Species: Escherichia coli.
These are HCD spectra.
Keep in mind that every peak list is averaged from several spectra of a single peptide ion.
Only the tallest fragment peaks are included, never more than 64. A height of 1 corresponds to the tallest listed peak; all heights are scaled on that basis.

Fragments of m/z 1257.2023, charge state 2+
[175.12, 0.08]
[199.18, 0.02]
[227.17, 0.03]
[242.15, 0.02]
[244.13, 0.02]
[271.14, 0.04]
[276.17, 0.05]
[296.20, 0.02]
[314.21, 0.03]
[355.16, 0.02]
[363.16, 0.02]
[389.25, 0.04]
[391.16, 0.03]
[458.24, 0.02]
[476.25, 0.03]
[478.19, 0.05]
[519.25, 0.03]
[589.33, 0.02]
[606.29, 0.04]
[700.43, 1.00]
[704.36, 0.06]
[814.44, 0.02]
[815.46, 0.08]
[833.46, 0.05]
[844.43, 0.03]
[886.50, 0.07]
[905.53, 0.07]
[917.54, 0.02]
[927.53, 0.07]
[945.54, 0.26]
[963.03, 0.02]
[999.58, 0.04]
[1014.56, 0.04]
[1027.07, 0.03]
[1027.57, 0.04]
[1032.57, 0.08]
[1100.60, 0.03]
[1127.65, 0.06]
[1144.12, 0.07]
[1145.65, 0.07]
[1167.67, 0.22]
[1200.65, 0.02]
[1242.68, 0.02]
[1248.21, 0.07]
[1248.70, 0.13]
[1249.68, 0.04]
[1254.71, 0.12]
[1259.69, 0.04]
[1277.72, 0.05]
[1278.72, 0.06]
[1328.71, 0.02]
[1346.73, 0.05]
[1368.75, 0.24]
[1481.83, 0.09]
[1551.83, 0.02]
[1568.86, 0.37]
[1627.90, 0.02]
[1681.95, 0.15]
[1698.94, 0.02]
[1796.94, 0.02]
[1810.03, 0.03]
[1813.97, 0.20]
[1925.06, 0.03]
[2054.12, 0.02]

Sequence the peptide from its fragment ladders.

Taking the precursor at m/z 1257.2023 with its charge of 2+, we get a neutral mass of 2512.390 Da.

Here is the y series, read from the C-terminus and starting from water plus a proton (19.018):
y1 175.12: +156.10 = R
y2 276.17: +101.05 = T
y3 389.25: +113.08 = L/I
y 700.43: +311.18 = residues not identified by this step
y 815.46: +115.03 = D
y 886.50: +71.04 = A
y 999.58: +113.08 = L/I
y 1167.67: +168.09 = a gap consistent with A + P
y 1254.71: +87.04 = S
y 1368.75: +114.04 = N
y 1481.83: +113.08 = L/I
y 1568.86: +87.03 = S
y 1681.95: +113.09 = L/I
y 1810.03: +128.08 = K
y 1925.06: +115.03 = D
Mass difference, last y ion to MH+: 588.34 = residues not identified by this step

b ladder (N-terminus first), start = proton (1.007):
b2 227.17: +226.16 = perhaps L/I + L/I
b3 314.21: +87.04 = S
b 589.33: +275.12 = a gap consistent with F + Q, or K + M(+15.99)
b 704.36: +115.03 = D
b 945.54: +241.18 = a gap consistent with K + L/I
b 1032.57: +87.03 = S
b 1145.65: +113.08 = L/I
b 1259.69: +114.04 = N
b 1346.73: +87.04 = S
b 1627.90: +281.17 = residues not identified by this step
b 1698.94: +71.04 = A
b 1813.97: +115.03 = D

Putting the steps together: [gap 226.16]S[gap 275.12]DKLSLNS[gap 168.09]LAD[gap 311.18]LTR. This is not a full sequence. L stands for leucine or isoleucine, which have the same mass.

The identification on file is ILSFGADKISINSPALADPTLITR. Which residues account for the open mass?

- IL: calculated 226.168, observed 226.16
- FGA: calculated 275.127, observed 275.12
- PA: calculated 168.090, observed 168.09
- PTL: calculated 311.185, observed 311.18
The peptide's calculated mass is 2512.390 Da.

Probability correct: 0.99
Peak labels: 175.12 y1, 199.18 a2, 227.17 b2, 244.13 int DK, 276.17 y2, 296.20 b3-H2O, 314.21 b3, 363.16 int SFGA, 389.25 y3, 391.16 int FGAD, 589.33 b6, 700.43 y6, 704.36 b7, 815.46 y7, 886.50 y8, 905.53 y17++, 917.54 a9, 927.53 b9-H2O, 945.54 b9, 963.03 y18++, 999.58 y9, 1014.56 b10-H2O, 1027.07 y20++, 1027.57 y20++ iso1, 1032.57 b10, 1100.60 y21++, 1127.65 b11-H2O, 1144.12 y22++, 1145.65 b11, 1167.67 y11, 1200.65 y23++, 1242.68 b12-NH3, 1248.21 p-H2O++, 1248.70 p-NH3++, 1254.71 y12, 1259.69 b12, 1328.71 b13-H2O, 1346.73 b13, 1368.75 y13, 1481.83 y14, 1551.83 y15-NH3, 1568.86 y15, 1627.90 b16, 1681.95 y16, 1698.94 b17, 1796.94 b18-NH3, 1810.03 y17, 1813.97 b18, 1925.06 y18